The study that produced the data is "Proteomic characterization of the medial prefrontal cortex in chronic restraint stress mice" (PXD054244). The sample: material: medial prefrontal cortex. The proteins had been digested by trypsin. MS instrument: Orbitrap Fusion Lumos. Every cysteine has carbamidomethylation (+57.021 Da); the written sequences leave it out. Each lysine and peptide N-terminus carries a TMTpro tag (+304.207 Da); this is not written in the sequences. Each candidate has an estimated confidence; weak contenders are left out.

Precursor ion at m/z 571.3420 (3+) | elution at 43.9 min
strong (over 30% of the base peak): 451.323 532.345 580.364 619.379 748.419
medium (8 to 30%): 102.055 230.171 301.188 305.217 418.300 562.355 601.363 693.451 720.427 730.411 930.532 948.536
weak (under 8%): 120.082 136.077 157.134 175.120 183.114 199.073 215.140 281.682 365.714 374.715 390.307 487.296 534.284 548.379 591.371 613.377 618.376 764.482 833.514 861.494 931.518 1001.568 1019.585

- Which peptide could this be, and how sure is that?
  LNSELSALEK
Est. probability: 0.99

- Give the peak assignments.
  102.055,E immonium
281.682,y2-H2O²⁺
305.217,whole tag
390.307,a1
418.300,b1
451.323,y1
532.345,b2
562.355,y2-H2O
580.364,y2
601.363,b3-H2O
619.379,b3
693.451,y3
720.427,a4
730.411,b4-H2O
748.419,b4
764.482,y4
833.514,y5-H2O
861.494,b5
930.532,b6-H2O
931.518,b6-NH3
948.536,b6
1001.568,b7-H2O
1019.585,b7